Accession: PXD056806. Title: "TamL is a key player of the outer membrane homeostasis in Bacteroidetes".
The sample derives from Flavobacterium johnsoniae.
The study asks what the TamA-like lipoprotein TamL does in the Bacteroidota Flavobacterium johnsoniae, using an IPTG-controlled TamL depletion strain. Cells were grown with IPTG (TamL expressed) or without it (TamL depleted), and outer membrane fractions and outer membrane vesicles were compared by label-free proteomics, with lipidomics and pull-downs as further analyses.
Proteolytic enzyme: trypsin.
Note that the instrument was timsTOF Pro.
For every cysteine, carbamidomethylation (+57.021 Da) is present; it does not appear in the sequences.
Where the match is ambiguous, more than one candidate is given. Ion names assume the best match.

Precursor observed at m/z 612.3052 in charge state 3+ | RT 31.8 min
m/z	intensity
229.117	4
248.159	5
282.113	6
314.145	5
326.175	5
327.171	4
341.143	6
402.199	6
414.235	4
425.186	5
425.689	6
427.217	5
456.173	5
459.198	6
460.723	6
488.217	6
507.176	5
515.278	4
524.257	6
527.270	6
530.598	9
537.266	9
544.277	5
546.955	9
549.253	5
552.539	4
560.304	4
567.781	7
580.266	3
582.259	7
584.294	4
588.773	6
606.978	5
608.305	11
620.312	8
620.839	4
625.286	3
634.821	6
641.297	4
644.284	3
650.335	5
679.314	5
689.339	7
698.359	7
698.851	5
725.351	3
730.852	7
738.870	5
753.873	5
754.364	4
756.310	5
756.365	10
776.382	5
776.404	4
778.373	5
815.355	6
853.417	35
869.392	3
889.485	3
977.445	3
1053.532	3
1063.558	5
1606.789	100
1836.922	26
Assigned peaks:
y2	248.16
y7	756.37
y8	853.42
y8(2+)	427.22
y10	1053.53
y10(2+)	527.27
y11(2+)	584.29
y13(2+)	698.36
y15	1606.79
b2	229.12
b3	326.18
b8	869.39
y13-H2O(2+)	689.34
int(VNSL)	414.24
int(DPNE)	456.17
Call: IDPNEVNSLPHNEAGTK (high)
Mods: none
Calculated monoisotopic mass: 1833.8857 Da
Mass error: +4.4 ppm
Intensity explained: 42%
Bonds covered: 9 of 16
Protein: Ribonucleoside-diphosphate reductase, alpha chain (Fjoh_4065, A5FCJ4)
Residues: 4-20
Taxon: Flavobacterium johnsoniae
Observed mass: 1833.894 Da
Specificity: one end was not made by the enzyme
Residues whose order the peaks leave open: I1-D2, E5-V6, H11-G15, T16-K17